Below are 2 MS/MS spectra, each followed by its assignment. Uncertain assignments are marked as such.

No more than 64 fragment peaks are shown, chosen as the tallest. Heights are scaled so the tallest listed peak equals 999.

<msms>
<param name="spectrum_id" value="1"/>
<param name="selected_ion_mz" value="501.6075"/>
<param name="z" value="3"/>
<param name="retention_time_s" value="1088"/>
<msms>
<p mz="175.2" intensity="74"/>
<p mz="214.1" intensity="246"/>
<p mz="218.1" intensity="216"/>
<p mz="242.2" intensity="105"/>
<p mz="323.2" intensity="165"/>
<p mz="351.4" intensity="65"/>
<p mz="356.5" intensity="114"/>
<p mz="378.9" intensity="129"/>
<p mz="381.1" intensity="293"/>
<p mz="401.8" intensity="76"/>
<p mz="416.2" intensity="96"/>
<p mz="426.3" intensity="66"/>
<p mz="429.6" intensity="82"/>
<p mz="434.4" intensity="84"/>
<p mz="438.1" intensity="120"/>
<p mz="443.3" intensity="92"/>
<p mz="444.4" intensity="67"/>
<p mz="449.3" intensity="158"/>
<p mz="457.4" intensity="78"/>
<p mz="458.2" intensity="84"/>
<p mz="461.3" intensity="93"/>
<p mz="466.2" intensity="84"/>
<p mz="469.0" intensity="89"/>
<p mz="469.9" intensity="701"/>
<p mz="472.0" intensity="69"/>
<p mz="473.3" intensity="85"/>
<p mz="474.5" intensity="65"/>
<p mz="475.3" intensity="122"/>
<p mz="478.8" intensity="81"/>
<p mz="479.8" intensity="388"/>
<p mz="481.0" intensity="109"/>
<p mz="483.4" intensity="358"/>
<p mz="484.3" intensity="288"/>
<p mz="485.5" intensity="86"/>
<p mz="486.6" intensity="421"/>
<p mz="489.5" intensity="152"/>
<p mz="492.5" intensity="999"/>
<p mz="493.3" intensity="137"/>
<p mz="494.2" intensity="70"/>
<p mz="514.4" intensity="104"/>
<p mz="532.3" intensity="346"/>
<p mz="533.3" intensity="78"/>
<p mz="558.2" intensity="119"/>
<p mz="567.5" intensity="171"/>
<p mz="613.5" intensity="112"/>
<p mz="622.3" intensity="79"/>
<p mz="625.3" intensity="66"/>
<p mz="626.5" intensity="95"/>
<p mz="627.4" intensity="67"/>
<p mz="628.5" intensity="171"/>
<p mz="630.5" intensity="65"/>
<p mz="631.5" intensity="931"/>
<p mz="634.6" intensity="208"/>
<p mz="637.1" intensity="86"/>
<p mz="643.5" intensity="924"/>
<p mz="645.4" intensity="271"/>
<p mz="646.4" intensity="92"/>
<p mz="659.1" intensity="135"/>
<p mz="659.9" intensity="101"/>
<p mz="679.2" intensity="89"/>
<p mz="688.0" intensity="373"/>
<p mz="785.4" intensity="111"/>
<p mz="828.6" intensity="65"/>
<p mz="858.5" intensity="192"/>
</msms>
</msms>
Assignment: (+57.02)-AIKEETELGKEAK, 0.75
Peaks accounted for:
mz,ion
631.5,y(11)++
643.5,b(11)++
486.6,b(8)++
688.0,y(12)++
532.3,y(5)+
645.4,y(6)+
214.1,a(2)+
218.1,y(2)+
858.5,b(7)+
567.5,y(10)++
323.2,y(6)++
378.9,y(10)+++ or y(7)-H2O++
475.3,y(4)+
242.2,b(2)+
646.4,y(6)+ isotope
679.2,b(12)++ or y(12)-H2O++
458.2,y(4)-NH3+
533.3,y(5)+ isotope
457.4,y(4)-H2O+

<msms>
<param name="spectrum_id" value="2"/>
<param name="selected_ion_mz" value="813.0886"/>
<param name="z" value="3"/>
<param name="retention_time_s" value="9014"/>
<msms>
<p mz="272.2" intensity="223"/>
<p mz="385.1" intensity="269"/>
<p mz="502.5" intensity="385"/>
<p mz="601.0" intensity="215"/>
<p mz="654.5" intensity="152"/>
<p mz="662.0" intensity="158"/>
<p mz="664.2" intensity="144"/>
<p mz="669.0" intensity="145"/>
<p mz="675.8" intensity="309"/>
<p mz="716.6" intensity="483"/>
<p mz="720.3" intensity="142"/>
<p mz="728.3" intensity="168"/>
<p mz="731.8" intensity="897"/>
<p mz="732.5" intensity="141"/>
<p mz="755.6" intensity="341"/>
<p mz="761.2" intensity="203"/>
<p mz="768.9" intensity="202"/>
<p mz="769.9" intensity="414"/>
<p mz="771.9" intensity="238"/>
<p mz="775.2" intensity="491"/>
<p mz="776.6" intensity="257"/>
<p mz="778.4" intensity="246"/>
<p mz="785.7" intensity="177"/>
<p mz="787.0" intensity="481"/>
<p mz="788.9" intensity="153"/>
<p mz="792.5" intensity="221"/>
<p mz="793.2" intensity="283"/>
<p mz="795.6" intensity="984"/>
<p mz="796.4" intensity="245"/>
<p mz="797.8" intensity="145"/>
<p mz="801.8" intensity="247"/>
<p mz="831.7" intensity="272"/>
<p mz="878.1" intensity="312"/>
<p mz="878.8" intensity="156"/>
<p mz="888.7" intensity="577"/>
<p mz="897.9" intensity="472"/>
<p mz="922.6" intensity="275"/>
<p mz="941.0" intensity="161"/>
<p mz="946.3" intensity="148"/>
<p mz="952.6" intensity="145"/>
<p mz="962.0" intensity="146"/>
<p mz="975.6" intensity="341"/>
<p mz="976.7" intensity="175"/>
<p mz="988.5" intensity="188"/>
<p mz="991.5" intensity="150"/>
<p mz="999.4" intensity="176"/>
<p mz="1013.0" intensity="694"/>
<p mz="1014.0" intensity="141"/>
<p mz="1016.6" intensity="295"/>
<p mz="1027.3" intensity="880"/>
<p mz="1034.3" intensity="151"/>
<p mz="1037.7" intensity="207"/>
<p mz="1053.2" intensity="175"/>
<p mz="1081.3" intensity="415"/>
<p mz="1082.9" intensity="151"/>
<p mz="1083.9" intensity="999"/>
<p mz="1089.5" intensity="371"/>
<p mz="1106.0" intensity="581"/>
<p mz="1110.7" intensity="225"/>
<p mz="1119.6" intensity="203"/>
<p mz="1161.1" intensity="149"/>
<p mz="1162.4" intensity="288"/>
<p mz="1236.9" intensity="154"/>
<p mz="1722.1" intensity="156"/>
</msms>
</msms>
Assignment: (+57.02)-GYNAVNQIVGYLLSGDPAYIPR, 0.75
Peaks accounted for:
mz,ion
1083.9,b(20)++
731.8,b(13)++
1027.3,b(19)++
888.7,y(8)+
716.6,y(6)+
975.6,y(9)+
675.8,b(12)++
1016.6,b(9)+
1162.4,y(21)++
831.7,y(7)+
385.1,y(3)+
272.2,y(2)+
761.2,y(14)++
988.5,y(18)++
976.7,y(9)+ isotope
1722.1,b(16)+
1236.9,b(11)+

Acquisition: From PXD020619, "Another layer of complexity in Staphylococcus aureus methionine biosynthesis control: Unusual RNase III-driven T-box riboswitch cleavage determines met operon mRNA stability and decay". organism=Staphylococcus aureus subsp. aureus str. Newman. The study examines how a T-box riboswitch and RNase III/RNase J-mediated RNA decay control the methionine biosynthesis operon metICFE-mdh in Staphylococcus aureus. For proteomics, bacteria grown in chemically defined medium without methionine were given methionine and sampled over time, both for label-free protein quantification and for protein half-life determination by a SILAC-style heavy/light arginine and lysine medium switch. Sample details: strain: Newman; material: cells; medium: chemically defined medium without methionine; treatment: methionine addition after methionine deprivation; dose: 10 mM methionine; time: 60 min after methionine addition; method: Orbitrap Elite, label-free. The proteins had been digested by trypsin. How were the ions fragmented? By CID. Fragment m/z values are accurate only to about 0.5.